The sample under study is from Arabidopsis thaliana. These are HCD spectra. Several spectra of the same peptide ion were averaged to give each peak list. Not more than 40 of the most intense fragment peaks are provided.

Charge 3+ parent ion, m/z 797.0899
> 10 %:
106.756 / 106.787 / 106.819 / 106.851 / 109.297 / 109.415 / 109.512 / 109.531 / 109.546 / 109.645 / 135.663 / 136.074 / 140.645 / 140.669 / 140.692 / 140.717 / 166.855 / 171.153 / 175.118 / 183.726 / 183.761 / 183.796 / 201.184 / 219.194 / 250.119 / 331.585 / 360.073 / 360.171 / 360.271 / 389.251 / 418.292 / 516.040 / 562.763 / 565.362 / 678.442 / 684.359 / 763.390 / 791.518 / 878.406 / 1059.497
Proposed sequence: [+304.2054]-LFLLDSGAQYVDGTTDITR, probable
PTMs: an iTRAQ 8-plex tag on the N-terminus
Formula: C99[13C]7H169N26[15N]O35
Intensity explained: 32%
Bond coverage: 8 of 18
Protein match: Aminopeptidase P2 (APP2, Q8RY11)
Stretches of unproven order: D5-V11, G13-D16, I17-T18
Annotated peaks: y1 (175.118) | y3 (389.251) | y7 (763.390) | y8 (878.406) | b1 (418.292) | b2 (565.362) | b3 (678.442) | b4 (791.518) | immonium Y (136.074)